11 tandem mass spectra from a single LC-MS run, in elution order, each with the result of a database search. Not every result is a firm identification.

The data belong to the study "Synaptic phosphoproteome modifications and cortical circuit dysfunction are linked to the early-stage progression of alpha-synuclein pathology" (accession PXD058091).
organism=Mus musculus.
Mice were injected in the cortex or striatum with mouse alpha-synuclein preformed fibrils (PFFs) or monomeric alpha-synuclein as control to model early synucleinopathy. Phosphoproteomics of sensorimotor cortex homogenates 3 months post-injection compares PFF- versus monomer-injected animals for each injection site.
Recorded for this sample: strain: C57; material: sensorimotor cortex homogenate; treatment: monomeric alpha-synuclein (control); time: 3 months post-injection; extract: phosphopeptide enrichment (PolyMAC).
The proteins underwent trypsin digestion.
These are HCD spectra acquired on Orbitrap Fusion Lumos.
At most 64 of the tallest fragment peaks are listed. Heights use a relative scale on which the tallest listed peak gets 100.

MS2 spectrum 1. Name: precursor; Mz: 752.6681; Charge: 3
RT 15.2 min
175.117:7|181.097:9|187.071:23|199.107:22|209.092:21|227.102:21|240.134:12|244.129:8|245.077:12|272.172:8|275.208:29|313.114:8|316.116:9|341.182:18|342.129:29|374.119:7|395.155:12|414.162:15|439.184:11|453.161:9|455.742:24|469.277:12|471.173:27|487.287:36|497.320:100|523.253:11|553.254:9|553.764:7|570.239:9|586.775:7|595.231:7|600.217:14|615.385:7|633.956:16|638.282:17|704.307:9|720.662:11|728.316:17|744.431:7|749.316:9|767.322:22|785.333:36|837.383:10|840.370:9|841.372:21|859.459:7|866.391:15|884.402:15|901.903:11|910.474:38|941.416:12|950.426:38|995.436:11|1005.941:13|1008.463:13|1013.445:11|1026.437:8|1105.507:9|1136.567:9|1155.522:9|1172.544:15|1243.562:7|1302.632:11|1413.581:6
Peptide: EPGEEADKPS[Phospho]PEPGSGDPKPR
Match probability: 90%
Theoretical neutral mass: 2254.9743 Da | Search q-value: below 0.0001 | Precursor neutral mass: 2254.982 Da
Peak labels: y1 +R at 175.117; y2 +P at 272.172; y4 +PK at 497.320; y9 at 910.474; y9^2+ at 455.742; y11 +PE at 1136.567; b2 +EP at 227.102; y13-98 at 1302.632; b2-18 at 209.092; b4-18 at 395.155; b6-18 at 595.231; a2 at 199.107; internal-GEE at 316.116; internal-DKP at 341.182; internal-PGSGD at 414.162

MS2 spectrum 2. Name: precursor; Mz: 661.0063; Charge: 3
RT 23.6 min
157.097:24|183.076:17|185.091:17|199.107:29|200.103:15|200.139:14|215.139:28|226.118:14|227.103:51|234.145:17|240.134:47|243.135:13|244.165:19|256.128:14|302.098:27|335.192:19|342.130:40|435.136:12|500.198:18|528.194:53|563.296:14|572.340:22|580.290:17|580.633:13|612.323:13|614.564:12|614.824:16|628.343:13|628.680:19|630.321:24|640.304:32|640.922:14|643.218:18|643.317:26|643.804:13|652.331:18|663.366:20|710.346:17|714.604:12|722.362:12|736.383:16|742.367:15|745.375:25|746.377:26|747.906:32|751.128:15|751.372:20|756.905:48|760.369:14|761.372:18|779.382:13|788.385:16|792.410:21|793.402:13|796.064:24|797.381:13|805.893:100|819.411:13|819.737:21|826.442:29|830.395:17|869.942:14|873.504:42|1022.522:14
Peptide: LEKPETRSS[Phospho]PITVQTSK
Match probability: 75%
Other contenders: LEKPETRS[Phospho]SPITVQTSK 10%
Precursor neutral mass: 1979.997 Da
Peak labels under the best match: y2 +SK at 234.145; y3 +T at 335.192; y6 +TVQ at 663.366; y8 +PI at 873.504; y14^2+ at 805.893; y15^2+ +K at 869.942; b2 +LE at 243.135; b12^2+ at 710.346; y14-98^2+ at 756.905; y14-17^2+ at 797.381; b13-17^2+ at 751.372; a2 at 215.139; prec-98^3+ at 628.343; prec-98^3+ isotope at 628.680

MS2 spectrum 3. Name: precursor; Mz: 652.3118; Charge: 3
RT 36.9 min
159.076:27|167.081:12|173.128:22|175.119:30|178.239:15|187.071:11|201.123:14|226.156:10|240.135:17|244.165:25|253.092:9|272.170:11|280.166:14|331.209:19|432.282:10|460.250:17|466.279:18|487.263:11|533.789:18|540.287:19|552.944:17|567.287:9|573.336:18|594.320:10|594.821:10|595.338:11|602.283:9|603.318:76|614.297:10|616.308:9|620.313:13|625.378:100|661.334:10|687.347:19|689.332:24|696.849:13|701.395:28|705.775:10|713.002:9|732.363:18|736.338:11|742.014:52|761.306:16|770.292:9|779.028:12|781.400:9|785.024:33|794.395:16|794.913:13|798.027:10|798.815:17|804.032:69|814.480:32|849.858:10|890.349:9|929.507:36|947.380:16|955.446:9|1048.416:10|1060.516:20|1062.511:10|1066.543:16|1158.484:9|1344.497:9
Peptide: SLS[Phospho]PLSGTTDTKAESPAGR
Match probability: 85%
Theoretical neutral mass: 1953.9045 Da | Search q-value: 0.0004 | Precursor neutral mass: 1953.914 Da
Peak labels: y1 +R at 175.119; y5 at 487.263; y6 +E at 616.308; y7 +A at 687.347; y14^2+ at 689.332; y16^2+ +PL at 794.395; b2 +SL at 201.123; a2 at 173.128

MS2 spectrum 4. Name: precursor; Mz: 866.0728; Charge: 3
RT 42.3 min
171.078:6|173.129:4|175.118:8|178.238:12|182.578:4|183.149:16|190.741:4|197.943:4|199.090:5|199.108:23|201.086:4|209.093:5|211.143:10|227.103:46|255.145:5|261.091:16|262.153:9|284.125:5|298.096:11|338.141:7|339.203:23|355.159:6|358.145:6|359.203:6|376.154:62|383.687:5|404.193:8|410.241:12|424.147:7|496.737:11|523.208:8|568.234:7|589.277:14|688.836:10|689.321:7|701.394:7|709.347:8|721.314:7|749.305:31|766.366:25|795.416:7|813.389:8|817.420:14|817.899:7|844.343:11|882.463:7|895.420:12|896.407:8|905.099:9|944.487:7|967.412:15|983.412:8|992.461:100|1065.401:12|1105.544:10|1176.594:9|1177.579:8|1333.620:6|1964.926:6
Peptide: QDS[Phospho]QGQKTEPLQALPEGPAHC[Carbamidomethyl]PK
Match probability: 60%
Other contenders: QDSQGQKT[Phospho]EPLQALPEGPAHC[Carbamidomethyl]PK 30%
Precursor neutral mass: 2595.197 Da
Peak labels under the best match: y3 +C[Carbamidomethyl]PK at 404.193; y6 +PAH at 709.347; y7 +G at 766.366; y7^2+ at 383.687; y8 +E at 895.420; y9 +P at 992.461; y9^2+ at 496.737; y10 +L at 1105.544; y11 +A at 1176.594; b9-17 at 1065.401; internal-PEG at 284.125; internal-PLQ at 339.203; internal-EGPA at 355.159; internal-PLQA at 410.241; internal-PEGPAH at 589.277

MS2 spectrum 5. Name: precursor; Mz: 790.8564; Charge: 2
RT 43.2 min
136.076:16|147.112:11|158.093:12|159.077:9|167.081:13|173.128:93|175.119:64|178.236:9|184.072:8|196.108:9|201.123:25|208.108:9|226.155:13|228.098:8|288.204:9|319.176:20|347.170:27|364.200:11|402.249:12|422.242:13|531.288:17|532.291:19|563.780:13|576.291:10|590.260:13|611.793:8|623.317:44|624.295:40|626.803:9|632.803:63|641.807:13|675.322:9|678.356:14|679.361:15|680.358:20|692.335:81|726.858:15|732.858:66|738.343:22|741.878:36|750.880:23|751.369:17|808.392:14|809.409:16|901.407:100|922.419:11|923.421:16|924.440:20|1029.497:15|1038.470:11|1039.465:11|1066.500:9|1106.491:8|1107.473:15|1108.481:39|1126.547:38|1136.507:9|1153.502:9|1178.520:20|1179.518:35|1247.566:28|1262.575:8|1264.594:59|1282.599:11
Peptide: SISS[Phospho]PKYDYLGDR
Match probability: 85%
Other contenders: SIS[Phospho]SPKYDYLGDR 10%
Theoretical neutral mass: 1579.6920 Da | Precursor neutral mass: 1579.698 Da
Peak labels under the best match: y1 +R at 175.119; y3 +GD at 347.170; y5 +YL at 623.317; y6 +D at 738.343; y7 +Y at 901.407; y8 +K at 1029.497; y9 +P at 1126.547; y9^2+ at 563.780; b2 +SI at 201.123; y1-17 at 158.093; y11-98 at 1282.599; y11-98^2+ at 641.807; a2 at 173.128; Y immonium at 136.076

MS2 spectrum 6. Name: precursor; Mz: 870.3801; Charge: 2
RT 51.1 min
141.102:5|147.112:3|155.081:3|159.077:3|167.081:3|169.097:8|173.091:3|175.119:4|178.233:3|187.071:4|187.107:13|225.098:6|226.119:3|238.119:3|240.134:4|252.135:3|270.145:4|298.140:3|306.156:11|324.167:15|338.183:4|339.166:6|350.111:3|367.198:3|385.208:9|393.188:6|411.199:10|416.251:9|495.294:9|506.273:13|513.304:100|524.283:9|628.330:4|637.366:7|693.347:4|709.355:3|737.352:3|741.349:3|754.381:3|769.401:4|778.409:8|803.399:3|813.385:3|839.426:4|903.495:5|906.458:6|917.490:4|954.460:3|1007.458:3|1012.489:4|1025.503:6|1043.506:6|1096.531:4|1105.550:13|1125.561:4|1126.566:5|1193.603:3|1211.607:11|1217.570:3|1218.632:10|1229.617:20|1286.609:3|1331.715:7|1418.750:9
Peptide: ATLQEGHQFLC[Carbamidomethyl]ST[Phospho]PA
Match probability: 85%
Other contenders: ATLQEGHQFLC[Carbamidomethyl]S[Phospho]TPA 5%
Theoretical neutral mass: 1738.7386 Da | Precursor neutral mass: 1738.746 Da
Peak labels under the best match: y2 +PA at 187.107; b2 +AT at 173.091; b7 at 737.352; b9 +QF at 1012.489; b10 +L at 1125.561; y2-18 at 169.097; y3-98 at 270.145; y3-18 at 350.111; b2-18 at 155.081; a7 at 709.355; b10 isotope at 1126.566

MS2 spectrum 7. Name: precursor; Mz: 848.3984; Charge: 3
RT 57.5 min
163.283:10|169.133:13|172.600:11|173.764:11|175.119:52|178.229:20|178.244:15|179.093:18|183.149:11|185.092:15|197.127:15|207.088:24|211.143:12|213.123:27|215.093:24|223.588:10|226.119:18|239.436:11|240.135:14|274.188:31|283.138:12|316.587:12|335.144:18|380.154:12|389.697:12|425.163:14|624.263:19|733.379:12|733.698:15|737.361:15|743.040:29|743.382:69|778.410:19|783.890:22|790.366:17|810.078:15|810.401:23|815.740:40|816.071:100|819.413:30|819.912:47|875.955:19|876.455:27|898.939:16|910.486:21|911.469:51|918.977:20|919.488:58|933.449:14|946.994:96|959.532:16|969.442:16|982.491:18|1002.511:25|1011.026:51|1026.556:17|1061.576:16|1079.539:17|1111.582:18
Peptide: S[Phospho]MSHQAAIASQRFEGTTSLGEVR
Match probability: 65%
Other contenders: SMS[Phospho]HQAAIASQRFEGTTSLGEVR 25%
Precursor neutral mass: 2542.173 Da
Peak labels under the best match: y1 +R at 175.119; y2 +V at 274.188; y9 at 919.488; y14^2+ at 783.890; y15^2+ +A at 819.413; y16^2+ +I at 875.955; y17^2+ +A at 911.469; y18^2+ +A at 946.994; y19^2+ +Q at 1011.026; y20^2+ +H at 1079.539; y15-18^2+ at 810.401; y19-17^2+ at 1002.511; b4-98 at 425.163; b6-98 at 624.263; prec-98^3+ at 815.740; prec-98^3+ isotope at 816.071; y15^2+ isotope at 819.912; y16^2+ isotope at 876.455

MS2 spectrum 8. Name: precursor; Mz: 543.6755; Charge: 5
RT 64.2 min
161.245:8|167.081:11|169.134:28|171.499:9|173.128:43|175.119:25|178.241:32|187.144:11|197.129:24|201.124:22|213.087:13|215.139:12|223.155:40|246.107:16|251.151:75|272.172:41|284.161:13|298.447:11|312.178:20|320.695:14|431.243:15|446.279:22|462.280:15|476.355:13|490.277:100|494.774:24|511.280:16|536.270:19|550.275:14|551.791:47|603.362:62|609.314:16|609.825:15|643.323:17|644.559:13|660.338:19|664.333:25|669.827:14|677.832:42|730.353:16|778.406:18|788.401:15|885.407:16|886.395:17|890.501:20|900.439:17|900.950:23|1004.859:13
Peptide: HIPAALPVSGTLSSS[Phospho]NPDLLQSHHR
Match probability: 60%
Other contenders: HIPAALPVSGTLS[Phospho]SSNPDLLQSHHR 20%; HIPAALPVSGTLSS[Phospho]SNPDLLQSHHR 15%
Precursor neutral mass: 2713.341 Da
Peak labels under the best match: y1 +R at 175.119; y2 +H at 312.178; y4 +SH at 536.270; y5 +Q at 664.333; y7 +LL at 890.501; y9^2+ +PD at 551.791; b2 +HI at 251.151; b5 +PAA at 490.277; b6 +L at 603.362; y11-98^2+ at 643.323; y13-98^2+ at 730.353; a2 at 223.155; a5 at 462.280; internal-PV-28 at 169.134; internal-LS-28 at 173.128; internal-TL-28 at 187.144; internal-PV at 197.129; internal-LS at 201.124; internal-PD at 213.087; internal-TL at 215.139; internal-SGT at 246.107; internal-PVS at 284.161

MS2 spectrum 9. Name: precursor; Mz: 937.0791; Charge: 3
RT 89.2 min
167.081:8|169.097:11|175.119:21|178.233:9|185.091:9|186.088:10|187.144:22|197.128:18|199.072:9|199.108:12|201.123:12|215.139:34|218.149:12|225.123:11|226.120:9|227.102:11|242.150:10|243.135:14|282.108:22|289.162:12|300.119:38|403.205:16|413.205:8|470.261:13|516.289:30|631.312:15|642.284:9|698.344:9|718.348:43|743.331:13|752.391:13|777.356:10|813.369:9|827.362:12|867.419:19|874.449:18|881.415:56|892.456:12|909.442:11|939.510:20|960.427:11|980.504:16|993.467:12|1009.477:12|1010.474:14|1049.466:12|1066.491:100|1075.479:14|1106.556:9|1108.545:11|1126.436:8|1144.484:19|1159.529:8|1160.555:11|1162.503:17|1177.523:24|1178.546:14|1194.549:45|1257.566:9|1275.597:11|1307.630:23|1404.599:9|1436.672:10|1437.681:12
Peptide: [Acetyl]-SSTLS[Phospho]PTDFDSLEIQGQYSDINNR
Match probability: 40%
Other contenders: [Acetyl]-SS[Phospho]TLSPTDFDSLEIQGQYSDINNR 20%; [Acetyl]-S[Phospho]STLSPTDFDSLEIQGQYSDINNR 20%; [Acetyl]-SST[Phospho]LSPTDFDSLEIQGQYSDINNR 10%
Precursor neutral mass: 2808.215 Da
Peak labels under the best match: y1 +R at 175.119; y2 +N at 289.162; y3 +N at 403.205; y4 +I at 516.289; y5 +D at 631.312; y6 +S at 718.348; y7 +Y at 881.415; y8 +Q at 1009.477; y9 +G at 1066.491; y10 +Q at 1194.549; y11 +I at 1307.630; y12 +E at 1436.672; y9-17 at 1049.466; y10-17 at 1177.523; b2-18 at 199.072; b3-18 at 300.119; b4-18 at 413.205; b7-98 at 698.344; b8-98 at 813.369; b9-98 at 960.427; b11-98 at 1162.503; internal-QG at 186.088; internal-TL-28 at 187.144; internal-TL-18 at 197.128; internal-PT at 199.108; internal-SL at 201.123; internal-TL at 215.139; internal-LE-18 at 225.123; internal-IQ at 242.150; internal-LE at 243.135; y8 isotope at 1010.474; y12 isotope at 1437.681

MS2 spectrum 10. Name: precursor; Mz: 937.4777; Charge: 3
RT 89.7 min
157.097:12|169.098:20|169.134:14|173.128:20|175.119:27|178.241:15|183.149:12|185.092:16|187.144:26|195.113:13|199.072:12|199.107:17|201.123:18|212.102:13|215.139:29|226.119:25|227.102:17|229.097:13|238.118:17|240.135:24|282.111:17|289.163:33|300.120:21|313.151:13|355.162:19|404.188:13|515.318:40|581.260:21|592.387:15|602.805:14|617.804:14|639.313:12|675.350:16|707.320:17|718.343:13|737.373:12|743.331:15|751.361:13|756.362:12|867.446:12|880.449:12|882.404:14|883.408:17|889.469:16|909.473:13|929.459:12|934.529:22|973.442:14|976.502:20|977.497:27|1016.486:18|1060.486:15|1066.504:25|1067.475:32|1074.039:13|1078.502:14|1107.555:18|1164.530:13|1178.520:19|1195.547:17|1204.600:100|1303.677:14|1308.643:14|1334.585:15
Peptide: IKS[Phospho]PAISTENISSVVPMSTLC[Carbamidomethyl]PLGTK
Match probability: 80%
Other contenders: IKSPAIS[Phospho]TENISSVVPMSTLC[Carbamidomethyl]PLGTK 5%
Precursor neutral mass: 2809.411 Da
Peak labels under the best match: y5 at 515.318; y6 +C[Carbamidomethyl] at 675.350; y8 +TL at 889.469; y9 +S at 976.502; y10 +M at 1107.555; y11 +P at 1204.600; y11^2+ at 602.805; y12 +V at 1303.677; b11^2+ at 617.804; y4-17^2+ at 201.123; b6-98 at 592.387

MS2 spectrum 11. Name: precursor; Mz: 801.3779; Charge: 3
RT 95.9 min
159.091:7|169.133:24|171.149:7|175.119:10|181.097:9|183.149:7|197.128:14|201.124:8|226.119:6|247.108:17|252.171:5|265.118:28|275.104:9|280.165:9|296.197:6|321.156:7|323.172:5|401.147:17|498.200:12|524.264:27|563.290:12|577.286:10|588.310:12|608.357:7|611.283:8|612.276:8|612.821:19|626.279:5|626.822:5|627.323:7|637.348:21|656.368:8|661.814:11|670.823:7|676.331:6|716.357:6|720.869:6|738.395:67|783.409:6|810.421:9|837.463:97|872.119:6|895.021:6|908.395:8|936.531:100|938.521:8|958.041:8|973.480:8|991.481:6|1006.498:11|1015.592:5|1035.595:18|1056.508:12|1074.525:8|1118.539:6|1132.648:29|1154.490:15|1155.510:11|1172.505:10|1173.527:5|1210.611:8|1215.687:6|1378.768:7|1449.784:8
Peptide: EYGS[Phospho]PLKAYT[Phospho]PVVVTLWYR
Match probability: 98%
Theoretical neutral mass: 2401.1161 Da | Precursor neutral mass: 2401.112 Da
Peak labels: y1 +R at 175.119; y3 +WY at 524.264; y4 +L at 637.348; y5 +T at 738.395; y6 +V at 837.463; y7 +V at 936.531; y8 +V at 1035.595; y9 +P at 1132.648; y2-17 at 321.156; y10-98 at 1215.687; y11-98 at 1378.768; y12-98 at 1449.784; b2-18 at 275.104; b8-18 at 908.395; b9-98 at 991.481; b10-98 at 1172.505; a2 at 265.118; internal-PV-28 at 169.133; internal-PV at 197.128; internal-VT at 201.124; internal-PVV at 296.197; W immonium at 159.091